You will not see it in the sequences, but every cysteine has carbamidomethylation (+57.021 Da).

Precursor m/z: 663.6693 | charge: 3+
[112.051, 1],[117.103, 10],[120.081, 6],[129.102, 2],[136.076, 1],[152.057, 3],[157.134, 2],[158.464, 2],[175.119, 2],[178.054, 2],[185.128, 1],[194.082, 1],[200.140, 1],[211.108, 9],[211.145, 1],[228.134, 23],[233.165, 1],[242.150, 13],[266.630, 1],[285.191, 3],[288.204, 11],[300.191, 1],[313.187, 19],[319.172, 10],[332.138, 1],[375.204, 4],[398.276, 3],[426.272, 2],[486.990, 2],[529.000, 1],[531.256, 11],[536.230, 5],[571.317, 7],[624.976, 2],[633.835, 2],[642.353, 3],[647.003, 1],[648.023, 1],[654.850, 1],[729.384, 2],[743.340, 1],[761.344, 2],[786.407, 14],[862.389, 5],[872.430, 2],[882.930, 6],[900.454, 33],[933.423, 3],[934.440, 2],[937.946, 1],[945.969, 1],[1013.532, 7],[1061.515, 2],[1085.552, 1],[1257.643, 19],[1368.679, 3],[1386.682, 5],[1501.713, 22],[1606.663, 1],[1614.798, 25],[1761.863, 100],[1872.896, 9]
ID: VQFIDEPVKATTEPDGSR
Estimated confidence: 99%
Mods: none
Calculated monoisotopic mass: 1987.9851 Da
Matched intensity: 60%
Backbone bonds with an ion: 12 of 17
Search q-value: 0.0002
Protein's organism: Escherichia coli
Neutral mass: 1987.986 Da
Labelled peaks: 120.081 (imm. F), 175.119 (y1), 200.140 (a2), 211.108 (b2-NH3), 228.134 (b2), 319.172 (y3), 375.204 (b3), 531.256 (y5), 761.344 (y7), 862.389 (y8), 872.430 (y16-H2O++), 933.423 (y9), 1061.515 (y10), 1257.643 (y12), 1368.679 (y13-H2O), 1386.682 (y13), 1501.713 (y14), 1614.798 (y15), 1761.863 (y16), 1872.896 (y17-NH3)

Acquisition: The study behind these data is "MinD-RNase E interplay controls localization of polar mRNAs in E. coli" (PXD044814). The biological source of the sample is Escherichia coli. Conditions of this sample: strain: chi1488 (minicell-producing); material: minicells (cell poles); extract: anti-GFP pull-down of MS2-GFP-bound RNA, on-bead tryptic digest. The protein sample was treated with trypsin for digestion. Acquisition was done on Q Exactive Plus. Where isotope peaks gave a fragment's charge, it was converted to its singly charged m/z.